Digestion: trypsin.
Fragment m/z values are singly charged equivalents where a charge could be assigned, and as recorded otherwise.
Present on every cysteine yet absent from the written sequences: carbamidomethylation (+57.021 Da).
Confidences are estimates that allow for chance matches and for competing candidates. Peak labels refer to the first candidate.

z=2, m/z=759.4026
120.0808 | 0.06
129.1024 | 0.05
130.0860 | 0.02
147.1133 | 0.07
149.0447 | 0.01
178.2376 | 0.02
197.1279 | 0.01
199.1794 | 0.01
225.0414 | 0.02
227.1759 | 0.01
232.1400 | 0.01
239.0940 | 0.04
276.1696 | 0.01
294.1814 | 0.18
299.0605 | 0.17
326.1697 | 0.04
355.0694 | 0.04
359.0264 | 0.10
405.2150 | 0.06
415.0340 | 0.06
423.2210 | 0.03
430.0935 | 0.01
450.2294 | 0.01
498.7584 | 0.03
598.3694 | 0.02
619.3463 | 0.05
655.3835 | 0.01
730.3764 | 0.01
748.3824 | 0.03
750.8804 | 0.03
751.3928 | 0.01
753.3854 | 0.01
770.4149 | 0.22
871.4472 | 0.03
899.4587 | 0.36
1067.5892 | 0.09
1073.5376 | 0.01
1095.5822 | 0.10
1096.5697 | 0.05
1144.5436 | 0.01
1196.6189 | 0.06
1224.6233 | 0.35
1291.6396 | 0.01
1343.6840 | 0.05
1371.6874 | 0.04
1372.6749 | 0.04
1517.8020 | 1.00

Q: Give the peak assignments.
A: 147.1133 is y1 +K | 294.1814 is y2 +F | 423.2210 is y3 +E | 619.3463 is y5 +PV | 748.3824 is y6 +E | 598.3694 is b5 | 655.3835 is b6 +G | 770.4149 is b7 +D | 899.4587 is b8 +E | 450.2294 is b8^2 | 498.7584 is b9^2 +P | 1095.5822 is b10 +V | 1224.6233 is b11 +E | 1371.6874 is b12 +F | 129.1024 is y1-18 | 130.0860 is y1-17 | 276.1696 is y2-18 | 405.2150 is y3-18 | 730.3764 is y6-18 | 1343.6840 is y12-18 | 753.3854 is b7-17 | 1067.5892 is a10 | 1196.6189 is a11 | 750.8804 is prec-17^2 | 1517.8020 is prec | 197.1279 is int. PV | 326.1697 is int. EPV | 120.0808 is F immonium

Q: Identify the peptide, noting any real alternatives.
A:
1. RIQSLGDEPVEFK 99%

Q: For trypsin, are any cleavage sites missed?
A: The enzyme failed to cut after R1, giving a count of 1.